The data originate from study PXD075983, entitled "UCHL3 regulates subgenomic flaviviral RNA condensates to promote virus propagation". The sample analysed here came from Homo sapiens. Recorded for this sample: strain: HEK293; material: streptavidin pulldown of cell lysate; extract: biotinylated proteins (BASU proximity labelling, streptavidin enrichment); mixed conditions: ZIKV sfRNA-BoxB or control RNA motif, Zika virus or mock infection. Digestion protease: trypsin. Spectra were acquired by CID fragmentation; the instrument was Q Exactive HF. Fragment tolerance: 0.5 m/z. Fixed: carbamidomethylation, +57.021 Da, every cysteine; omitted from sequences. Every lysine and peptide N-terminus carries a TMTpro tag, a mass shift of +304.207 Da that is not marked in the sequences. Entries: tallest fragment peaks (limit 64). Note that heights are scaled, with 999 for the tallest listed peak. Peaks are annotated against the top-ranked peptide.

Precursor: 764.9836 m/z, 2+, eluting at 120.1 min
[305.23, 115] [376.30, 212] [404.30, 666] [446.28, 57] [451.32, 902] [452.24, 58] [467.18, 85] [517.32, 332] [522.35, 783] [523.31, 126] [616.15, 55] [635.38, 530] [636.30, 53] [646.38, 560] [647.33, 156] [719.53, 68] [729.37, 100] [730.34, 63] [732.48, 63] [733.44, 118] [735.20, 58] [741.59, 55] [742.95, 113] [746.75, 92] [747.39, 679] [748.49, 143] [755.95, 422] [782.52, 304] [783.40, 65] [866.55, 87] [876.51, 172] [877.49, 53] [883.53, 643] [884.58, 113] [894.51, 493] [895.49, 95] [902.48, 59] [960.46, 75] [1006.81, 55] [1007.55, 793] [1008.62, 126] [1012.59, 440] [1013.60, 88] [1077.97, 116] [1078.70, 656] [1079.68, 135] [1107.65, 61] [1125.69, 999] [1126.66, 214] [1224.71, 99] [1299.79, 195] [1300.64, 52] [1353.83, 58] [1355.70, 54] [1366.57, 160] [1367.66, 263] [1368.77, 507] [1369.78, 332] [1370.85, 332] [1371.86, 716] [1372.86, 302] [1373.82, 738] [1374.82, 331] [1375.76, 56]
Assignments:
451.32 y1
522.35 y2
635.38 y3
782.52 y4
883.53 y5
1012.59 y6
1125.69 y7
404.30 b1
517.32 b2
646.38 b3
747.39 b4
894.51 b5
1007.55 b6
1078.70 b7
1107.65 y7-H2O
729.37 b4-H2O
876.51 b5-H2O
376.30 a1
719.53 a4
866.55 y5-NH3 or a5
755.95 prec-H2O++
452.24 y1 isotope
523.31 y2 isotope
636.30 y3 isotope
647.33 b3 isotope
748.49 b4 isotope
783.40 y4 isotope
877.49 b5-H2O isotope
884.58 y5 isotope
895.49 b5 isotope
1008.62 b6 isotope
1013.60 y6 isotope
1079.68 b7 isotope
1126.66 y7 isotope
Match: VLETFLAK, 99%
Calculated monoisotopic mass: 1527.9522 Da
Error: +0.3 ppm
Protein's organism: Homo sapiens
Order taken from the database: none